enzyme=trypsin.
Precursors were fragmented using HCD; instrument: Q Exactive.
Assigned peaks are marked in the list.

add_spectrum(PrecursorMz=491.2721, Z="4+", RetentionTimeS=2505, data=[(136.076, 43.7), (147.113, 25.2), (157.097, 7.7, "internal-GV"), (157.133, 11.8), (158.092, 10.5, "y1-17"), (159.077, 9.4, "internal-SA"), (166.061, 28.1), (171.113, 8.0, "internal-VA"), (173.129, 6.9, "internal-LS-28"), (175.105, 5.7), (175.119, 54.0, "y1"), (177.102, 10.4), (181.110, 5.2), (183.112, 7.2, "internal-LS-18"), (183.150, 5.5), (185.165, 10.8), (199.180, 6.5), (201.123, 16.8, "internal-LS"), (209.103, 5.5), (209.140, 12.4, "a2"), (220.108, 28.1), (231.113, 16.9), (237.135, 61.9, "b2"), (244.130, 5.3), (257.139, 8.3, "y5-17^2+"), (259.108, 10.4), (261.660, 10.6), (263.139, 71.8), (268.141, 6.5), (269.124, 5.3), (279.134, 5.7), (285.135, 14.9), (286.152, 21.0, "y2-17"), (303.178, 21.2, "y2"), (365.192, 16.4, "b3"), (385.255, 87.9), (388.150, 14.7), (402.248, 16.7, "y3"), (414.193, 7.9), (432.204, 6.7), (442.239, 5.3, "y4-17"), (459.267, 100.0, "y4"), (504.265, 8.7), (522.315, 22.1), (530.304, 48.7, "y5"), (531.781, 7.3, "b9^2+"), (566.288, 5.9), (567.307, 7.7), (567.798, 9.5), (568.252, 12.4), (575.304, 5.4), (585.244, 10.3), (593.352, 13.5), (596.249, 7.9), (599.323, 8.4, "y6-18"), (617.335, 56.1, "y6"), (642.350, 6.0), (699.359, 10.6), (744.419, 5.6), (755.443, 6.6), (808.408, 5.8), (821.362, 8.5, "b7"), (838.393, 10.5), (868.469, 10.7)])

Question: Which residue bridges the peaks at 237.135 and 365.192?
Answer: A gap of 128.057 fits glutamine (Q), residue mass 128.059.

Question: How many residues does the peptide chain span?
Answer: It contains 18 residues.

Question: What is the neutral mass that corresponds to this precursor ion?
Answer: Applying (m/z − 1.00728) × 4 yields 1961.059 Da.

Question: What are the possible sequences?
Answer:
* VHQGFDHKLVALSAGVQR, probability 99%

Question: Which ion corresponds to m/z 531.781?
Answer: What appears at m/z 531.781 is b9^2+, namely the first 9 residues (VHQGFDHKL), charge 2+.